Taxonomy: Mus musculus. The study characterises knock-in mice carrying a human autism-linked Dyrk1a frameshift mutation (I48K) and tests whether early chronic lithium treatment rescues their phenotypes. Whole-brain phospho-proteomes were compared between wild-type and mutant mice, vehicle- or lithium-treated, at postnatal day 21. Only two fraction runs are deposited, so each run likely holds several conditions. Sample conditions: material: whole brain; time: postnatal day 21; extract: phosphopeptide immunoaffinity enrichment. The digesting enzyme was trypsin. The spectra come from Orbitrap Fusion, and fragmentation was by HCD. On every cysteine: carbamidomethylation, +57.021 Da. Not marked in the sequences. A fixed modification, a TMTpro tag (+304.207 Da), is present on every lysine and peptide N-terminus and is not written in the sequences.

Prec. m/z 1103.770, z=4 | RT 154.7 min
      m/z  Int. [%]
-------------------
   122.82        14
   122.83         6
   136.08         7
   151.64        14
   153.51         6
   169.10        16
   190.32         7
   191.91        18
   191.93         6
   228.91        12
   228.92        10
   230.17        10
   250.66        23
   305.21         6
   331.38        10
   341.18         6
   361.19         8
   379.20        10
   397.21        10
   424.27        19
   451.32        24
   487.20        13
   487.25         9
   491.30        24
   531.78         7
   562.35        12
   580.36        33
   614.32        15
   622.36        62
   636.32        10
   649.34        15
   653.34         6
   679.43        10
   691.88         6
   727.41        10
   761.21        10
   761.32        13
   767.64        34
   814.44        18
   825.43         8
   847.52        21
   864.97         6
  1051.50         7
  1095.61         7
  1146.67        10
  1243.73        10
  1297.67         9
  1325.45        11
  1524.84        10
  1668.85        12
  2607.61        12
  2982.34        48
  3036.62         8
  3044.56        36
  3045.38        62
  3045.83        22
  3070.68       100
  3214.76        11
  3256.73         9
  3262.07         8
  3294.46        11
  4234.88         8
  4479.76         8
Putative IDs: {"GHDLSPLASDILTNTS[+79.9663]GS[+79.9663]MDEGDDYLPPTTPAVEK": "20%", "GHDLSPLASDILT[+79.9663]NTS[+79.9663]GSMDEGDDYLPPTTPAVEK": "15%", "GHDLSPLASDILT[+79.9663]NTSGS[+79.9663]MDEGDDYLPPTTPAVEK": "10%", "GHDLSPLASDILTNT[+79.9663]S[+79.9663]GSMDEGDDYLPPTTPAVEK": "10%"}
Observed mass: 4411.051 Da
Peak assignments (first sequence):
622.36: y9++
580.36: y2
451.32: y1
847.52: y5
424.27: y5++
814.44: b5
614.32: b3
649.34: b10++
562.35: y2-H2O
679.43: y3
1146.67: y8
727.41: b4
397.21: internal-PPTT
1243.73: y9
1297.67: b10
136.08: imm Y
1095.61: b8
305.21: tag ion